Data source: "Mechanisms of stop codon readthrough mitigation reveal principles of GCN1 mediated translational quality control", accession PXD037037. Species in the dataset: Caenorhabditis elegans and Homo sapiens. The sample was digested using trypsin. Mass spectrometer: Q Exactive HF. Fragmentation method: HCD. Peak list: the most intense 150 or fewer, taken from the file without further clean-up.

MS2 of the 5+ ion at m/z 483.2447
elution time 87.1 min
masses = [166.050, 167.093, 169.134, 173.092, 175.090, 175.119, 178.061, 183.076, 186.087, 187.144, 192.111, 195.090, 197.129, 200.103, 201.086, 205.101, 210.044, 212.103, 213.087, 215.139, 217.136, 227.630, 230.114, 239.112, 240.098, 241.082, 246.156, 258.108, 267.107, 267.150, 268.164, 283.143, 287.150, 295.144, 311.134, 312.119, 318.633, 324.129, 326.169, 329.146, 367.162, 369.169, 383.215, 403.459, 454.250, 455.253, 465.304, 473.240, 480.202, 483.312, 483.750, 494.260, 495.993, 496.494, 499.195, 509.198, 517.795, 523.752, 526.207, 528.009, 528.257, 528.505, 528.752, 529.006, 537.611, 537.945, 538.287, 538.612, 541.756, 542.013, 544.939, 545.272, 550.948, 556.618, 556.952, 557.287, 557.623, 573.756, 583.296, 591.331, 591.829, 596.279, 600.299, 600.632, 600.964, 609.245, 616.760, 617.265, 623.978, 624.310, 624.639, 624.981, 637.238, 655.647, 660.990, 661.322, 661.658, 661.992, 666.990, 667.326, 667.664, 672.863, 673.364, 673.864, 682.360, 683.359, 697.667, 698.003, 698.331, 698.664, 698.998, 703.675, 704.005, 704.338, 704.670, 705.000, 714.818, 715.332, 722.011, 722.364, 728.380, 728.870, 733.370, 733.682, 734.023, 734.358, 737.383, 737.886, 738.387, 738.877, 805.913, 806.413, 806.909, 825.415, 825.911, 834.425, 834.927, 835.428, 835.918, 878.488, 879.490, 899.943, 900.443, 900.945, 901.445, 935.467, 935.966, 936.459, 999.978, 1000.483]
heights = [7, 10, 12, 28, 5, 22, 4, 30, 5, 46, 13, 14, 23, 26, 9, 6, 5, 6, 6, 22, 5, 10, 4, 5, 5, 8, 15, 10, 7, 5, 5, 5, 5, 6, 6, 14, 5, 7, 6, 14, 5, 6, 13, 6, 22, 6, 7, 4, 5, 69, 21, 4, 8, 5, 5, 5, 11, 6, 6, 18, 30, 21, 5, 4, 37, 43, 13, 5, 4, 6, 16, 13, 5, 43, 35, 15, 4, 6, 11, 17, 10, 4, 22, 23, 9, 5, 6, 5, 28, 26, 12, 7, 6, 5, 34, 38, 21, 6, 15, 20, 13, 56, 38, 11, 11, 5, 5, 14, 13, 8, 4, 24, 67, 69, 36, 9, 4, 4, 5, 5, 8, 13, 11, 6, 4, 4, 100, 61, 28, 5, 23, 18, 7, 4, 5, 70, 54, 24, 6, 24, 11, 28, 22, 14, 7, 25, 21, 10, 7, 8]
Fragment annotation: 175.119 (y1 +R) | 246.156 (y2 +A) | 383.215 (y3 +H) | 192.111 (y3^2) | 454.250 (y4 +A) | 227.630 (y4^2) | 583.296 (y5 +E) | 682.360 (y6 +V) | 878.488 (y8 +PV) | 517.795 (y9^2 +R) | 591.331 (y10^2 +F) | 672.863 (y11^2 +Y) | 737.383 (y12^2 +E) | 805.913 (y13^2 +H) | 537.611 (y13^3) | 834.425 (y14^2 +G) | 556.618 (y14^3) | 899.943 (y15^2 +M) | 600.299 (y15^3) | 935.467 (y16^2 +A) | 623.978 (y16^3) | 999.978 (y17^2 +E) | 666.990 (y17^3) | 215.139 (b2 +LT) | 283.143 (y5-H2O^2) | 728.380 (y12-H2O^2) | 728.870 (y12-NH3^2) | 825.415 (y14-H2O^2) | 825.911 (y14-NH3^2) | 197.129 (b2-H2O) | 268.164 (b3-H2O) | 187.144 (a2) | 167.093 (GH-CO internal) | 173.092 (TA internal) | 183.076 (EA-H2O internal) | 195.090 (GH internal) | 200.103 (AQ internal) | 201.086 (EA internal) | 230.114 (QE-CO internal) | 239.112 (HE-CO internal) | 240.098 (QE-H2O internal) | 258.108 (QE internal) | 267.107 (HE internal) | 311.134 (AQE-H2O internal) | 324.129 (GHE internal) | 329.146 (AQE internal) | 596.279 (EYFR internal) | 455.253 (y4 iso1) | 537.945 (y13^3 iso1) | 556.952 (y14^3 iso1) | 557.287 (y14^3 iso2) | 557.623 (y14^3 iso3) | 591.829 (y10^2 iso1) | 600.632 (y15^3 iso1) | 600.964 (y15^3 iso2) | 624.310 (y16^3 iso1) | 624.639 (y16^3 iso2) | 667.326 (y17^3 iso1) | 667.664 (y17^3 iso2) | 673.364 (y11^2 iso1) | 673.864 (y11^2 iso2) | 683.359 (y6 iso1) | 737.886 (y12^2 iso1) | 738.387 (y12^2 iso2) | 806.413 (y13^2 iso1) | 806.909 (y13^2 iso2) | 834.927 (y14^2 iso1) | 835.428 (y14^2 iso2) | 879.490 (y8 iso1) | 900.443 (y15^2 iso1) | 900.945 (y15^2 iso2) | 901.445 (y15^2 iso3) | 935.966 (y16^2 iso1) | 1000.483 (y17^2 iso1)
Peptide: LTAQEAMGHEYFRPVVEAHAR, 99%
Monoisotopic mass: 2411.1804 Da
Explained intensity: 63%
Backbone bonds with an ion: 17 of 20
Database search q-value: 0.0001